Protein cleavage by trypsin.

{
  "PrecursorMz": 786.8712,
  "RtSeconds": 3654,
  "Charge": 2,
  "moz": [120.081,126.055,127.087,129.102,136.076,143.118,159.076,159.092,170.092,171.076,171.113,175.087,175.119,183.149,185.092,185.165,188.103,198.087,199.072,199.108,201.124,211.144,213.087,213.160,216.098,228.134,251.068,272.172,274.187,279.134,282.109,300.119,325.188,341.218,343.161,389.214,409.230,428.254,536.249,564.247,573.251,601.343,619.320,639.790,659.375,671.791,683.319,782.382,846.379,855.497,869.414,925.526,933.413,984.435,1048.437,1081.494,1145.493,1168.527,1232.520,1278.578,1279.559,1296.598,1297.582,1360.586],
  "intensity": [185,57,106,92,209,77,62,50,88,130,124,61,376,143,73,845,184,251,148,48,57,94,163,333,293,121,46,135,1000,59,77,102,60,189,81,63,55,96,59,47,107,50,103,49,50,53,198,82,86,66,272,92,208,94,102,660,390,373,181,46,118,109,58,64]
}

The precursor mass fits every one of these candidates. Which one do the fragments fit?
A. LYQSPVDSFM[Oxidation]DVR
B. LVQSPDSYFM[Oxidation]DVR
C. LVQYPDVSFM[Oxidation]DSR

Choose B, LVQSPDSYFM[Oxidation]DVR. The b and y ion matches total 9 for A, 15 for B and 6 for C.

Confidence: 99%
Fragment annotation:
mz,ion
120.081,F immonium
136.076,Y immonium
175.119,y1
185.092,int SP
185.165,a2
188.103,int QS-CO
198.087,int QS-H2O
213.087,int PD
213.160,b2
216.098,int QS
228.134,int VQ
274.187,y2
282.109,int SPD-H2O
300.119,int SPD
341.218,b3
389.214,y3
428.254,b4
536.249,y4
564.247,y9-H2O²⁺
573.251,y9²⁺
619.320,y5-CH4SO
671.791,y11-H2O²⁺
683.319,y5
782.382,y6-CH4SO
846.379,y6
869.414,y7-CH4SO
933.413,y7
984.435,y8-CH4SO
1048.437,y8
1081.494,y9-CH4SO
1145.493,y9
1168.527,y10-CH4SO
1232.520,y10
1360.586,y11